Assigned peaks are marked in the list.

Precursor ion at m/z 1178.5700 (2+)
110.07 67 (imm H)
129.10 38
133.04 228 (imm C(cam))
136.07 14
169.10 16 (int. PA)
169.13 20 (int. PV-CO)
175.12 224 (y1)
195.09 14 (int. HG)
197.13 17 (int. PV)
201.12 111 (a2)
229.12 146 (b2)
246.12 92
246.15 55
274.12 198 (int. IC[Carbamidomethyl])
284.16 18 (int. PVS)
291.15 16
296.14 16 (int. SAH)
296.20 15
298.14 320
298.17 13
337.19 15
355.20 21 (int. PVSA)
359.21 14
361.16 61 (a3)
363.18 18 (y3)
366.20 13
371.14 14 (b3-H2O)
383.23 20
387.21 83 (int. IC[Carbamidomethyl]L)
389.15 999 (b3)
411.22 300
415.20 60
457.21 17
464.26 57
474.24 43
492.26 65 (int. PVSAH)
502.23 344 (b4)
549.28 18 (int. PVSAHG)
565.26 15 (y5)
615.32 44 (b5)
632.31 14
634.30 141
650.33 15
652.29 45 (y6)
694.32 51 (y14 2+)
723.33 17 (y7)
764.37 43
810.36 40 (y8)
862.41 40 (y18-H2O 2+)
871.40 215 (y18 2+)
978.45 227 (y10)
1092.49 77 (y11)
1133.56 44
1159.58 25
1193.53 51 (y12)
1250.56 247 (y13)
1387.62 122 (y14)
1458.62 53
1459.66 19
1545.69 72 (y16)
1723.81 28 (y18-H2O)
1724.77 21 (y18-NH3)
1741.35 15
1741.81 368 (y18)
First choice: DIC[Carbamidomethyl]LIPVSAHGTNPASASMAGMR, 99%
Modified residues: carbamidomethylation on C3
Calculated mass: 2355.1134 Da
Error: +5.1 ppm
Share of listed intensity explained: 75%
Bonds covered: 16 of 22
Protein: Glycine cleavage system P protein (NCU02475, Q7SG89)
Protein positions: 722-744
Taxon: Neurospora crassa

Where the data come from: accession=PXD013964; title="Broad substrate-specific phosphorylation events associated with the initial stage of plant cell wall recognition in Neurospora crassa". Sample organism: Neurospora crassa. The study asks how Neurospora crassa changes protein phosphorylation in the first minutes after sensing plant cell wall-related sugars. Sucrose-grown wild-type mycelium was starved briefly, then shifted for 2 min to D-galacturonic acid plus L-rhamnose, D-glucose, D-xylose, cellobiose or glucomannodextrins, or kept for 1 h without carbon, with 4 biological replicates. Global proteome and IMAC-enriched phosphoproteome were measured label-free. Recorded for this sample: strain: FGSC 2489; genotype: wild type; medium: Vogel's salts, pre-grown on 2% sucrose; treatment: glucomannodextrins; dose: 2 mM; time: 2 minute. The protease used was trypsin. MS used: Q Exactive.